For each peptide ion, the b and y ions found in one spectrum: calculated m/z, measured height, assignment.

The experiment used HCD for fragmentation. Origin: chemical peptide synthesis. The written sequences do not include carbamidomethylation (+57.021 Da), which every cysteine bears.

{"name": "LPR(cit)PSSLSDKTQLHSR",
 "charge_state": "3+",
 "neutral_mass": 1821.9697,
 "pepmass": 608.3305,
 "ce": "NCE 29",
 "mass": [175.1190,211.1441,262.1510,368.2292,371.2037,399.2099,435.2512,512.2939,592.8228,636.3387,640.3525,679.8548,728.3812,741.4002,806.9237,855.4501,984.5221,1071.5542],
 "int": [10,40,20,140,20,50,70,50,20,20,60,20,999,70,50,20,10,40],
 "annotation": ["y1","b2","y2","b3","y6++","y3","y7++","y4","y10++","y11++","y5","y12++","y13++","y6","y14++","y15++","y8","y9"]}

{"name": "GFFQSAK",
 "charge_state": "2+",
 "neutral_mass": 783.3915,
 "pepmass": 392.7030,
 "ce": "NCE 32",
 "mass": [147.1128,205.0972,218.1499,290.6581,305.1819,433.2405,580.3090],
 "int": [200,150,160,40,599,220,999],
 "annotation": ["y1","b2","y2","y5++","y3","y4","y5"]}

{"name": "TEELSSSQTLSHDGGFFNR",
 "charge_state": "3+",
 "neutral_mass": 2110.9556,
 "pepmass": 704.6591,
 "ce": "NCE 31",
 "mass": [175.1190,231.0975,360.1401,436.2303,473.2242,475.2174,518.7334,575.2755,625.7993,697.3416,733.3445,776.8606,812.3686,820.3766,876.9186,941.4399,949.4275,1036.4595,1149.5436,1250.5913],
 "int": [230,999,410,70,70,110,140,130,180,380,180,330,270,679,300,330,330,559,170,200],
 "annotation": ["y1","b2","b3","y3","b4","y8++","y9++","y10++","y11++","y6","y13++","y14++","y7","y15++","y16++","y17++","y8","y9","y10","y11"]}

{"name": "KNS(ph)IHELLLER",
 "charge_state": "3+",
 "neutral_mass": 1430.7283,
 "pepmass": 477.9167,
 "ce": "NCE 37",
 "mass": [175.1190,209.1264,304.1616,330.6469,395.1682,417.2456,451.7102,455.2613,530.3297,643.4138,660.2865,772.4564,909.5153],
 "int": [729,20,180,170,130,659,30,340,989,959,50,999,460],
 "annotation": ["y1","y3++","y2","b5++","b6++","y3","b7++","y7++","y4","y5","b5","y6","y7"]}

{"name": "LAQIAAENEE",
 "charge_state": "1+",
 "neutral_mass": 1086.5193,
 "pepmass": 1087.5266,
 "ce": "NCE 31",
 "mass": [185.1284,277.1030,313.1870,391.1460,426.2711,497.3082,520.1885,568.3453,591.2256,662.2628,697.3879,775.3469,811.4308,940.4734],
 "int": [170,30,999,80,200,220,20,160,40,50,90,20,30,60],
 "annotation": ["b2","y2","b3","y3","b4","b5","y4","b6","y5","y6","b7","y7","b8","b9"]}

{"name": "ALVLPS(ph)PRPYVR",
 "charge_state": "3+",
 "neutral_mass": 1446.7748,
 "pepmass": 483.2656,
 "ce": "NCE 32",
 "mass": [175.1190,185.1284,284.1969,394.2323,526.2579,534.3035,582.7999,632.3341,1051.5084],
 "int": [330,799,290,999,220,649,230,290,40],
 "annotation": ["y1","b2","b3","y6++","y8++","y4","y9++","y10++","y8"]}

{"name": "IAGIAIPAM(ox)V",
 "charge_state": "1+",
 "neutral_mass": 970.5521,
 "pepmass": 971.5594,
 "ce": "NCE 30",
 "mass": [185.1284,242.1499,265.1216,336.1588,355.2340,426.2711,433.2115,539.3552,546.2956],
 "int": [20,100,250,80,90,410,999,40,80],
 "annotation": ["b2","b3","y2","y3","b4","b5","y4","b6","y5"]}

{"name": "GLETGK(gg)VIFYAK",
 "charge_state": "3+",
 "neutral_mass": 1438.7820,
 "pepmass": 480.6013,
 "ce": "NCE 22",
 "mass": [147.1128,171.1128,218.1499,264.6445,300.1554,321.1865,350.6848,370.7207,381.2133,400.2191,401.2031,456.7611,458.2245,491.7896,520.3004,528.2817,570.8242,635.3455,641.3657,700.3624,740.4341,799.4308,1039.5935],
 "int": [60,410,110,50,90,140,70,40,210,120,110,30,20,90,260,999,509,929,729,160,340,410,40],
 "annotation": ["y1","b2","y2","y4++","b3","y5++","b6++","y6++","y3","b7++","b4","b8++","b5","y7++","y8++","y4","y9++","y10++","y5","b6","y6","b7","y8"]}

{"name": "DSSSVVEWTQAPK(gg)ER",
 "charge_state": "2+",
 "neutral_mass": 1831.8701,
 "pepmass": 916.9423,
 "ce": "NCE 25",
 "mass": [175.1190,304.1616,377.1303,476.1987,565.2911,575.2672,643.3522,679.3466,704.3098,714.3893,728.8808,772.3968,815.9128,842.4479,859.4288,890.3890,943.4955,991.4367,1119.4952,1129.5748,1190.5323,1258.6174,1357.6859,1456.7543],
 "int": [60,60,50,250,50,220,999,100,220,619,40,50,60,440,30,180,859,140,50,879,210,889,559,40],
 "annotation": ["y1","y2","b4","b5","y8++","b6","y4","y10++","b7","y5","y11++","y12++","y13++","y6","y14++","b8","y7","b9","b10","y8","b11","y9","y10","y11"]}